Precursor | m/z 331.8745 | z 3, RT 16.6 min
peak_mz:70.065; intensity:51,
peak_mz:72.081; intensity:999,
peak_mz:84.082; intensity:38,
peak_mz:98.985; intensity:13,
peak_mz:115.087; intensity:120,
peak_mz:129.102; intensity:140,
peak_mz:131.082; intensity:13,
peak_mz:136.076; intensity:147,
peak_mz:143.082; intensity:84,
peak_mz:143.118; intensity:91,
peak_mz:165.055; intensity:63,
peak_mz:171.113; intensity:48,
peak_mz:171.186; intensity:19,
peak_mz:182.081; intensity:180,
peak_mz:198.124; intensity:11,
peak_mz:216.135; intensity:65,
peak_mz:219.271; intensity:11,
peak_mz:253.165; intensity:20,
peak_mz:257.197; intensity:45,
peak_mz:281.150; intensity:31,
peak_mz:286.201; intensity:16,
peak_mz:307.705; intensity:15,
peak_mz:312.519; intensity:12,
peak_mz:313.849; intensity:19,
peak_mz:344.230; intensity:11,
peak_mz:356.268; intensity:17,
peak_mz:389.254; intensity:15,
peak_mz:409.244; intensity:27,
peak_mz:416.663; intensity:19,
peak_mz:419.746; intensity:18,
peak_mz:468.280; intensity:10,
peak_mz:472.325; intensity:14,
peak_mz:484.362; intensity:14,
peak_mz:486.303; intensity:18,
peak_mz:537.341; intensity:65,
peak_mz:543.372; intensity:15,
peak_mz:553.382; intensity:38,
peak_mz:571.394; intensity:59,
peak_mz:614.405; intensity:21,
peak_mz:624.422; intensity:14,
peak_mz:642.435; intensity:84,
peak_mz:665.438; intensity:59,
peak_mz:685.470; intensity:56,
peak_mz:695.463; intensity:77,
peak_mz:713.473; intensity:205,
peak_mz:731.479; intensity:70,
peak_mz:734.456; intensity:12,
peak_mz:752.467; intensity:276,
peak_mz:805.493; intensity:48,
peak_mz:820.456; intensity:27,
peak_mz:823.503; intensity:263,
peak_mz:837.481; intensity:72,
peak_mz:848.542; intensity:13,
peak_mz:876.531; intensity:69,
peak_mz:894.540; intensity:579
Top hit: VAASKKKVY 99%
Modified residues: none
Intensity explained: 80%
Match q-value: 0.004
Organism: Homo sapiens
What each peak is: 72.081 is V immonium; 84.082 is K-NH3 immonium; 115.087 is int. AA-CO; 136.076 is Y immonium; 143.082 is int. AA; 143.118 is a(2); 171.113 is b(2); 182.081 is y(1); 198.124 is int. SK-H2O; 216.135 is int. SK; 257.197 is int. KK; 281.150 is y(2); 344.230 is int. SKK; 356.268 is int. KKV; 409.244 is y(3); 472.325 is int. SKKK; 484.362 is int. KKKV; 537.341 is y(4); 665.438 is y(5); 685.470 is a(7); 695.463 is b(7)-H2O; 713.473 is b(7); 734.456 is y(6)-H2O; 752.467 is y(6); 805.493 is y(7)-H2O; 823.503 is y(7); 876.531 is y(8)-H2O; 894.540 is y(8)

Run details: Sample source (organism): Homo sapiens. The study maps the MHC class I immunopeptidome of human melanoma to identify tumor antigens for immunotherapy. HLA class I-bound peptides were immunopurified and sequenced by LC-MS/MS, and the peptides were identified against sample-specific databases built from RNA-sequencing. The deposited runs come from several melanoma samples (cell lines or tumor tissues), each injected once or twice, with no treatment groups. No protease was added before measurement. Instrument of acquisition: orbitrap.